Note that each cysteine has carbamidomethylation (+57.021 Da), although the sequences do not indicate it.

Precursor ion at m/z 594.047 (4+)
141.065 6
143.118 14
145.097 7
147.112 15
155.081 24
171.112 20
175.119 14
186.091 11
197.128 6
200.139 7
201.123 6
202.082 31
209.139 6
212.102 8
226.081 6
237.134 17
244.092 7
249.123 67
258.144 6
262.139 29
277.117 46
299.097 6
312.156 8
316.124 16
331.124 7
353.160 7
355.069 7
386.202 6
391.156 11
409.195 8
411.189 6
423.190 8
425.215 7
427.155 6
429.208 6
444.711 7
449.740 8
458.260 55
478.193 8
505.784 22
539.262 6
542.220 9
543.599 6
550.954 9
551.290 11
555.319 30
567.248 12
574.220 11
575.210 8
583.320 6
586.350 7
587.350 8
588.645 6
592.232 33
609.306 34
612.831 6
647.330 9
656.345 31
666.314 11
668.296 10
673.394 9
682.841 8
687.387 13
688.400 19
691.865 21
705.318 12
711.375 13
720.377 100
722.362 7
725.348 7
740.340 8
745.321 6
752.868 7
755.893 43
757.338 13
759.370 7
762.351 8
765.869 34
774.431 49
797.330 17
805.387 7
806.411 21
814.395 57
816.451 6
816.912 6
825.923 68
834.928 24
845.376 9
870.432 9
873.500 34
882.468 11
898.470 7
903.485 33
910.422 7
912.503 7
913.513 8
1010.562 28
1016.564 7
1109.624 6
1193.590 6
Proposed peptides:
* FENSNIGTAGASDVHVTSKPVDK [99%]
Theoretical neutral mass: 2372.1608 Da | Protein: A-kinase anchor protein 13 (AKAP13, Q12802) | Protein positions: 508-530 | Taxon: Homo sapiens | Stretches of unproven order: F1-E2, P20-V21
Fragment ions: internal-IG-CO 143.118, y1 147.112, internal-IG 171.112, internal-PV 197.128, internal-VT 201.123, internal-NS 202.082, internal-VH-CO 209.139, internal-EN-H2O 226.081, internal-VH 237.134, internal-EN 244.092, a2 249.123, y2 262.139, b2 277.117, internal-PVD 312.156, internal-NSN 316.124, internal-ENS 331.124, internal-NIGT 386.202, b3 391.156, internal-HVTS 425.215, internal-NSNI 429.208, y4 458.260, b4 478.193, y9 2+ 505.784, y10 2+ 555.319, b5-H2O 574.220, b5-NH3 575.210, y5 586.350, b5 592.232, y11 2+ 612.831, y12 2+ 656.345, y6 673.394, y13 2+ 691.865, b6 705.318, y14-H2O 2+ 711.375, y14 2+ 720.377, b7-NH3 745.321, y15 2+ 755.893, y7 774.431, y16 2+ 806.411, y17-H2O 2+ 825.923, y17 2+ 834.928, b8-H2O 845.376, y8 873.500, y18-H2O 2+ 882.468, y9 1010.562, y10 1109.624

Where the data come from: The sample under study is from Homo sapiens. Sample details: strain: RPTEC/TERT1; material: renal proximal tubular epithelial cells; genotype: APEX2 only; extract: streptavidin enrichment of biotinylated proteins. Protease used: trypsin. For these measurements the instrument was Q Exactive.